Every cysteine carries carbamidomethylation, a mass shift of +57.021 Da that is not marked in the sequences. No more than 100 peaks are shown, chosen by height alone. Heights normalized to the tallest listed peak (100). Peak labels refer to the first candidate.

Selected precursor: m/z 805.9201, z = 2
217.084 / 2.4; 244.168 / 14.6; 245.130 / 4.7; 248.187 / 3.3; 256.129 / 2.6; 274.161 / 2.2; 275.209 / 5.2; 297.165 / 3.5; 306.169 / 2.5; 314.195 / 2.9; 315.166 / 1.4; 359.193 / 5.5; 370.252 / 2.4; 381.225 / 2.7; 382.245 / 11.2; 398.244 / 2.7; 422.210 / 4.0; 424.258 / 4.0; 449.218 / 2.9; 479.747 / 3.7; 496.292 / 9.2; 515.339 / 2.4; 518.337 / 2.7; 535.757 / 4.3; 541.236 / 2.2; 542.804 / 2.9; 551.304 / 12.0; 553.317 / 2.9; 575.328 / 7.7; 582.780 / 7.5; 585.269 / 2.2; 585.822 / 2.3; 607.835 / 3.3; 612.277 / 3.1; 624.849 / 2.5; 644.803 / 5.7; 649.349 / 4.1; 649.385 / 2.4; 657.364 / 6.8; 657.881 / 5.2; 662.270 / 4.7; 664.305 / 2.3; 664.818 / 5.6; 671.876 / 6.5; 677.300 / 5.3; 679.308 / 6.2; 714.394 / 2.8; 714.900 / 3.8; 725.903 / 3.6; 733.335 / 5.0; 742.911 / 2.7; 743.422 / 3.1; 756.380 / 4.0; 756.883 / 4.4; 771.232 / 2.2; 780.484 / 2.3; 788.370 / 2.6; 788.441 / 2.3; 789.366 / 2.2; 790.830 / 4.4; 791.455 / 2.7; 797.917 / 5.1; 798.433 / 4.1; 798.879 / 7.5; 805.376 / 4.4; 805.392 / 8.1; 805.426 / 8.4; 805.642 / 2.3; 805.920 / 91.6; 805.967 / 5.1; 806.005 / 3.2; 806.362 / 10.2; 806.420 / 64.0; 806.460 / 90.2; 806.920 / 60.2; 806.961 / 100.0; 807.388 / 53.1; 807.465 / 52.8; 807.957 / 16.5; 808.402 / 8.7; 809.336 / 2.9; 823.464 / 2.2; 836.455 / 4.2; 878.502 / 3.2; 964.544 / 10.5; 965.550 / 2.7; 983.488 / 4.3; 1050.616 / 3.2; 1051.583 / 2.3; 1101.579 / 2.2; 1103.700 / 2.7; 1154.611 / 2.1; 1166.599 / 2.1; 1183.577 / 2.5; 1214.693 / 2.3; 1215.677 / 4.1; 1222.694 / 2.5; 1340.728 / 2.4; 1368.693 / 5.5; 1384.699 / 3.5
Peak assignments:
244.168 y2 +PK
359.193 y3 +D
733.335 y7
983.488 y9 +HL
535.757 y10 2+ +S
1183.577 y11 +L
756.380 y14 2+ +QSI
315.166 b3 +VQS
878.502 b8
805.920 prec 2+
756.883 y14 2+ M+1
Call: VQSILSHLATSDDPK
Assignment confidence: 0.90
Formula: C69H115N19O25
Calculated monoisotopic mass: 1609.8312 Da
Bonds covered: 8 of 14
Observed mass: 1609.826 Da
Residues the ladder does not order: Q2-S3, H7-L8, A9-D12, P14-K15

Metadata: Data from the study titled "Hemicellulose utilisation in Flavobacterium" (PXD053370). The biological source of the sample is Flavobacterium sp. F52. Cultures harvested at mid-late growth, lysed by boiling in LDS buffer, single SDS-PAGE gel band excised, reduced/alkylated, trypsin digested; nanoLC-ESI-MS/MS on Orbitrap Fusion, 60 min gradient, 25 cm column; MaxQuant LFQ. The protein sample was treated with trypsin for digestion. The spectra were recorded on Orbitrap Fusion.